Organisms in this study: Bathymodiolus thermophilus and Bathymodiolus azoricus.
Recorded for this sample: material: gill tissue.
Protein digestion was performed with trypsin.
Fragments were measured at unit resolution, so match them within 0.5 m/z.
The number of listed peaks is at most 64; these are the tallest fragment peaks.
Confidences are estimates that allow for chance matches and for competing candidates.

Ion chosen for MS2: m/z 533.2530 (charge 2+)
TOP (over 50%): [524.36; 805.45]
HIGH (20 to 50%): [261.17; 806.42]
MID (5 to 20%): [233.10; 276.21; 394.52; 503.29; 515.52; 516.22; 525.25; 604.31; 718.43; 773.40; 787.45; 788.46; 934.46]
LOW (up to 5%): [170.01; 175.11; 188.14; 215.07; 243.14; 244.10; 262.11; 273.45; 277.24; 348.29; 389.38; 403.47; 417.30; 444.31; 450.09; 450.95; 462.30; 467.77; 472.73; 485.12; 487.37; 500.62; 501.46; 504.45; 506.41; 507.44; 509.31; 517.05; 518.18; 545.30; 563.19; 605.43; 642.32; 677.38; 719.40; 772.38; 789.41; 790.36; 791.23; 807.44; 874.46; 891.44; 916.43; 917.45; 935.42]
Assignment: MESNTNITR, 99%
PTMs: none; Chemical formula: C41H72N14O17S; Mass error: -0.6 ppm; Explained intensity: 79%; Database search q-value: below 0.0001; Observed mass: 1064.491 Da; Stretches of unproven order: none
Fragment ions: 175.11 is y1 | 233.10 is a2 | 261.17 is b2 | 276.21 is y2 | 348.29 is b3 | 389.38 is y3 | 403.47 is y7++ | 462.30 is b4 | 503.29 is y4 | 504.45 is y4 13C | 524.36 is precursor-H2O++ | 563.19 is b5 | 604.31 is y5 | 605.43 is y5 13C | 677.38 is b6 | 718.43 is y6 | 719.40 is y6 13C | 773.40 is b7-NH3 | 787.45 is y7-H2O | 788.46 is y7-NH3 | 789.41 is y7-NH3 13C | 790.36 is b7 | 791.23 is b7 13C | 805.45 is y7 | 806.42 is y7 13C | 934.46 is y8 | 935.42 is y8 13C